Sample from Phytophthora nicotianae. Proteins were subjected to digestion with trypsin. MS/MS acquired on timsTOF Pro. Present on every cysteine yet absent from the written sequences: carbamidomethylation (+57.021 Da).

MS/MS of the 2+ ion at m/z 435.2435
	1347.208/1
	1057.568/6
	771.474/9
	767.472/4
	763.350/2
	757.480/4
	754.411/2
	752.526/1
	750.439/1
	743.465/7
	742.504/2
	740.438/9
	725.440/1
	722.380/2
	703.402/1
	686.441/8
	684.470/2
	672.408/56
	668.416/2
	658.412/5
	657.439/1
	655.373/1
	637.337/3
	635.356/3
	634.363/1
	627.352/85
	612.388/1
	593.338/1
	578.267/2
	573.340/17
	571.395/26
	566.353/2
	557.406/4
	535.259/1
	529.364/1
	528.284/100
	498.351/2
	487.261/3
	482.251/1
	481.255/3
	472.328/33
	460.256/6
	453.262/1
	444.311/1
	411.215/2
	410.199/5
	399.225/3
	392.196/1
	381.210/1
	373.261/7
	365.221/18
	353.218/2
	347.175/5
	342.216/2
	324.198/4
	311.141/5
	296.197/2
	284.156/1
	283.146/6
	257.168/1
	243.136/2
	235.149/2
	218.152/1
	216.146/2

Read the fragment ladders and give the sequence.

The precursor's neutral mass is 868.472 Da, given m/z 435.2435 and charge 2+.

The y series is read from the C-terminus and starts from water plus a proton (19.018):
y2 218.152: +199.134 = a gap consistent with A + K
y3 365.221: +147.069 = F
y4 528.284: +163.063 = Y
y5 627.352: +99.068 = V
y6 740.438: +113.086 = L/I
Step from the last y ion to MH+: 129.04 = E

What the steps support is ELVYF<199.134>; they leave the rest open. Each L may be isoleucine.

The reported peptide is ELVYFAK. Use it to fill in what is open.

The gap of 199.134 is AK, calculated 199.132.
Total: 868.469 Da calculated, 868.472 Da from the precursor.

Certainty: very strong
Fragment assignments: y2 at 218.152 | b2 at 243.136 | internal-YF-CO at 283.146 | internal-YF at 311.141 | b3-H2O at 324.198 | y3 at 365.221 | b4-H2O at 487.261 | y4 at 528.284 | y5 at 627.352 | y6 at 740.438